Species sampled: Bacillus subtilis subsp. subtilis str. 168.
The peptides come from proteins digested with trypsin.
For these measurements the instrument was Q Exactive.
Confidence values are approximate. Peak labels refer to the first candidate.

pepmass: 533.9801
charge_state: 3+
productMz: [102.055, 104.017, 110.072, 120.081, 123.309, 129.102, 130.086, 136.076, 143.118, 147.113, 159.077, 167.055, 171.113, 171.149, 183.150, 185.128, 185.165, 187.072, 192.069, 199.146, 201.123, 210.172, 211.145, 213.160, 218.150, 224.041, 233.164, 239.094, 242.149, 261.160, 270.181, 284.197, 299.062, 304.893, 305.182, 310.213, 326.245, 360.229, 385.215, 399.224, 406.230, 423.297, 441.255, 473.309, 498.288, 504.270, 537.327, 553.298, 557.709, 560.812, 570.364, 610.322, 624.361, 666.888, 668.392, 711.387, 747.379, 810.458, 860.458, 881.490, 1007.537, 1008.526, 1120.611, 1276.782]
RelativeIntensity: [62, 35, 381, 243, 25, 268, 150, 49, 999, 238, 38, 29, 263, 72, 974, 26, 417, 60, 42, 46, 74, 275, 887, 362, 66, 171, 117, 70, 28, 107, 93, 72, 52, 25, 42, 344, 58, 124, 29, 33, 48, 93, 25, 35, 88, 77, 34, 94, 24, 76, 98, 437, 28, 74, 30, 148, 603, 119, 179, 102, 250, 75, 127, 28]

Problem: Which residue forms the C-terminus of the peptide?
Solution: Lysine, K.

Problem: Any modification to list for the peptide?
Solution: No modification to report.

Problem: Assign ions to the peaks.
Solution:
y1 +K: 147.113
y2 +A: 218.150
y3 +S: 305.182
y4 +T: 406.230
y5 +F: 553.298
y6 +G: 610.322
y7 +H: 747.379
y8 +I: 860.458
y9 +F: 1007.537
y9++: 504.270
y10 +I: 1120.611
y10++: 560.812
y12++ +LV: 666.888
b2 +AV: 171.113
y1-H2O: 129.102
y1-NH3: 130.086
y2-NH3: 201.123
a2: 143.118
int SA: 159.077
int PL-CO: 183.150
int LV-CO: 185.165
int PL: 211.145
int LV: 213.160
int IF-CO: 233.164
int IF: 261.160
int VPL: 310.213
int LVI: 326.245
int VIF: 360.229
int PLVI: 423.297
int LVIF: 473.309
int PLVIF: 570.364
immonium H: 110.072
immonium F: 120.081

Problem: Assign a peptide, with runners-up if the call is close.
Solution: AVPLVIFIHGFTSAK (very high)